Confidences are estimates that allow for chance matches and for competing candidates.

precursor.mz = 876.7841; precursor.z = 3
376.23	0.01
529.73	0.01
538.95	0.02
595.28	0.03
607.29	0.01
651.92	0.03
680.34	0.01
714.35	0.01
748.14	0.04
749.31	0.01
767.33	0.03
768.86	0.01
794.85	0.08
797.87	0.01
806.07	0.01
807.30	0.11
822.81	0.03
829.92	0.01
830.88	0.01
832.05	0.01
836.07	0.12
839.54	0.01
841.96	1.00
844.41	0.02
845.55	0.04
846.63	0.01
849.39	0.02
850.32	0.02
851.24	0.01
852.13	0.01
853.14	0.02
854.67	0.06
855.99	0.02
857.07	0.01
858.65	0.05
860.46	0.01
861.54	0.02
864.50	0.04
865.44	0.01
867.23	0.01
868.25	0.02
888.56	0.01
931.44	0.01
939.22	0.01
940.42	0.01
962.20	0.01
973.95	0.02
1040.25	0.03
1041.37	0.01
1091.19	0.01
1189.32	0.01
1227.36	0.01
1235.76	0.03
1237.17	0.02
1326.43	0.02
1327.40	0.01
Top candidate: [TMT6plex]-ATSRGC[Carbamidomethyl]ITIIGGGDTATC[Carbamidomethyl]C[Carbamidomethyl]AK[TMT6plex]
Estimated confidence: 99%
Mods: a TMT 6/10/11-plex tag on the N-terminus, carbamidomethylation on C6, carbamidomethylation on C18, carbamidomethylation on C19 and a TMT 6/10/11-plex tag on K21; Chemical formula: C101[13C]8H188N30[15N]2O36S3; Monoisotopic mass: 2627.3235 Da; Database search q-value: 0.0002; Protein: Phosphoglycerate kinase 1 (PGK1, P00558); Residues: 362-382; Precursor neutral mass: 2627.330 Da
Peak annotations:
b9(2+)	595.28
b10(2+)	651.92
y4	767.33
b14(2+)	794.85
b15-H2O(2+)	836.07
b6-H2O	844.41
b15(2+)	845.55
y5	868.25
y7	1040.25
y7 13C	1041.37
y11	1326.43
y11 13C	1327.40

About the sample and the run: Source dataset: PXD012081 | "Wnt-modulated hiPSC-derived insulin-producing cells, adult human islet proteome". Organism(s): Homo sapiens. Experimental condition: run type: fraction series; material: hiPSC-derived pancreatic endocrine cells and adult pancreatic islets (mixed in TMT pool); extract: basic pH reversed-phase peptide fraction. Proteolytic enzyme: trypsin. Instrument and fragmentation method: Orbitrap Fusion, CID. Fragment tolerance: 0.5 m/z.